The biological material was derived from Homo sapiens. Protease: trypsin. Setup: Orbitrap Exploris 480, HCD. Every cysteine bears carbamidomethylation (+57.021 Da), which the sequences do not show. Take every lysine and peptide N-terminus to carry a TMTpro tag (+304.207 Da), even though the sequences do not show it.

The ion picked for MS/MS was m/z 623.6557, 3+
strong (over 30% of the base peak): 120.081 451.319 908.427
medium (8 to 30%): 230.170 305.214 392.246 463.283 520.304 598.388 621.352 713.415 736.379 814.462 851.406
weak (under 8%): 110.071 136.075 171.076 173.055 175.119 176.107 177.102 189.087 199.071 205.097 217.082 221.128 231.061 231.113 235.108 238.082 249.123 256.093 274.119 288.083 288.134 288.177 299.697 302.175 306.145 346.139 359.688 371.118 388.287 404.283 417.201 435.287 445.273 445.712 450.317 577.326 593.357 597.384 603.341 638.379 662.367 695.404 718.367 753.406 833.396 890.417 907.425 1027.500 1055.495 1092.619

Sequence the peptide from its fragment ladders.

Neutral mass 1867.945 Da (precursor m/z 623.6557, 3+).

Reading the y ions from the C-terminus, with water plus a proton (19.018) as the start:
y1 451.319: +432.301 = K(+304.21)
y2 598.388: +147.069 = F
y3 713.415: +115.027 = D
y4 814.462: +101.047 = T
From: last y ion; to: whole peptide (MH+); difference: 1054.49 = residues not identified by this step

b series, N-terminal residue first, counted from a proton (1.007):
b1 392.246: +391.239 = S with the terminal +304.21
b2 463.283: +71.037 = A
b3 520.304: +57.021 = G
b4 621.352: +101.048 = T
b5 736.379: +115.027 = D
b6 851.406: +115.027 = D
b7 908.427: +57.021 = G
b8 1055.495: +147.068 = F

SAGTDDGFTDFK is the matched peptide, and its calculated mass is 1867.945 Da.

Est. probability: 0.99
Peak annotations: 120.08 F immonium; 173.06 int DG; 177.10 int GF-CO; 189.09 int TD-CO; 199.07 int TD-H2O; 205.10 int GF; 217.08 int TD; 221.13 int FT-CO; 231.06 int DD; 231.11 int FT-H2O; 249.12 int FT; 288.08 int DDG; 288.13 int GFT-H2O; 299.70 y2++; 305.21 cleaved tag; 306.15 int GFT; 392.25 b1; 435.29 a2; 445.27 b2-H2O; 451.32 y1; 463.28 b2; 520.30 b3; 593.36 a4; 598.39 y2; 603.34 b4-H2O; 621.35 b4; 695.40 y3-H2O; 713.42 y3; 718.37 b5-H2O; 736.38 b5; 814.46 y4; 833.40 b6-H2O; 851.41 b6; 890.42 b7-H2O; 908.43 b7; 1027.50 a8; 1055.50 b8